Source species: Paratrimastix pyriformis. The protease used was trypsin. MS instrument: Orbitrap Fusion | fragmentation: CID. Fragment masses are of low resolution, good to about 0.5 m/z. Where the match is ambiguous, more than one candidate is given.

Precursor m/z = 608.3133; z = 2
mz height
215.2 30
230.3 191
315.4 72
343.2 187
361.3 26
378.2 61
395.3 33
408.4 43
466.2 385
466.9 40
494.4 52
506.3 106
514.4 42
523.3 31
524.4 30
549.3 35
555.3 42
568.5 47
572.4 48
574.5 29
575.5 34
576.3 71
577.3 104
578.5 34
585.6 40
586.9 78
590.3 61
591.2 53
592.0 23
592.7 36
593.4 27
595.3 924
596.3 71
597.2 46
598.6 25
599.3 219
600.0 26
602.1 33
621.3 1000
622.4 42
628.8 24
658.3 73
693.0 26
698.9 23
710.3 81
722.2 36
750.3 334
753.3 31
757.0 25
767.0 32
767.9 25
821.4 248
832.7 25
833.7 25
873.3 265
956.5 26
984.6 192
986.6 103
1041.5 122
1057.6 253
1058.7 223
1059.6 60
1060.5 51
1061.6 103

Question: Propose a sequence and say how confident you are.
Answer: (tmt)-LYDEAYGR
Match probability: 99%

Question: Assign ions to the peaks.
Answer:
215.2,y(2)-NH3
343.2,b(1)
378.2,y(3)-NH3
395.3,y(3)
466.2,y(4)
506.3,b(2)
577.3,y(5)-H2O
595.3,y(5)
596.3,y(5) 13C
599.3,p-H2O++
621.3,b(3)
622.4,b(3) 13C
710.3,y(6)
750.3,b(4)
821.4,b(5)
873.3,y(7)
956.5,a(6)
984.6,b(6)
1041.5,b(7)